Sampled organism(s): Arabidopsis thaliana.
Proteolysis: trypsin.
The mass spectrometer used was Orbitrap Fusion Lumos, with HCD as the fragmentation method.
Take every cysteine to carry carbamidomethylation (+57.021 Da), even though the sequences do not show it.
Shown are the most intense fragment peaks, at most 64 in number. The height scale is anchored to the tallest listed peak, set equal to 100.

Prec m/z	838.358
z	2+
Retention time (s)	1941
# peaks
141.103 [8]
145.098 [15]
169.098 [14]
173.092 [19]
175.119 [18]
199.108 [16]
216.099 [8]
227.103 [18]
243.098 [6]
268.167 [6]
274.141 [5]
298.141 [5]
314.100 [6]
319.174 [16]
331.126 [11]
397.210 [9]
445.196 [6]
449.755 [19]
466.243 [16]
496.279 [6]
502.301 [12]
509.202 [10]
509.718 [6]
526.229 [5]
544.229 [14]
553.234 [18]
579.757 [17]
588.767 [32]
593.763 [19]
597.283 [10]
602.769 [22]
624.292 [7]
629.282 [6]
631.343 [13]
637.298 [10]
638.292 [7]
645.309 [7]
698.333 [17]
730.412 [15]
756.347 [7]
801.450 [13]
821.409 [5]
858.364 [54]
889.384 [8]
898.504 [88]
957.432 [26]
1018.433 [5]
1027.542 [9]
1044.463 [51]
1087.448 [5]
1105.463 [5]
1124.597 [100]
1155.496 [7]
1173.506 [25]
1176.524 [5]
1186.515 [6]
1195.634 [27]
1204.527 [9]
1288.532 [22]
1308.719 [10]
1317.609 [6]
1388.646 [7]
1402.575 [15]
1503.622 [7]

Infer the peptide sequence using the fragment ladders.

Precursor (2+) at m/z 838.358: neutral mass 1674.701 Da.

y series, read from the C-terminus, starting from water plus a proton (19.018):
y1 175.119: +156.101 = R
y3 319.174: +144.055 = a mass that would fit G + S
y4 466.243: +147.069 = F
y5 597.283: +131.040 = M
y6 698.333: +101.050 = T
y7 858.364: +160.031 = C(+57.02)
y8 957.432: +99.068 = V
y9 1044.463: +87.031 = S
y10 1173.506: +129.043 = E
y11 1288.532: +115.026 = D
y12 1402.575: +114.043 = N
y13 1503.622: +101.047 = T
The whole peptide (MH+) lies 172.09 above the last y ion, matching a mass that would fit A + T

b ladder (N-terminus first), start = proton (1.007):
b2 173.092: +172.085 = a mass that would fit A + T
b3 274.141: +101.049 = T

What the steps support is (172.085 Da)TNDESVCTMF(144.055 Da)R; they leave the rest open.

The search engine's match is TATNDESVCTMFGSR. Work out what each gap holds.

TA accounts for the 172.085 gap (calc. 172.085).
GS accounts for the 144.055 gap (calc. 144.053).
Peptide mass: 1674.698 Da (calculated).

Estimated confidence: 0.99
Peak labels: 145.098 [a2]; 173.092 [b2]; 175.119 [y1]; 274.141 [b3]; 319.174 [y3]; 331.126 [int. TND]; 466.243 [y4]; 597.283 [y5]; 698.333 [y6]; 858.364 [y7]; 957.432 [y8]; 1044.463 [y9]; 1155.496 [y10-H2O]; 1173.506 [y10]; 1288.532 [y11]; 1402.575 [y12]; 1503.622 [y13]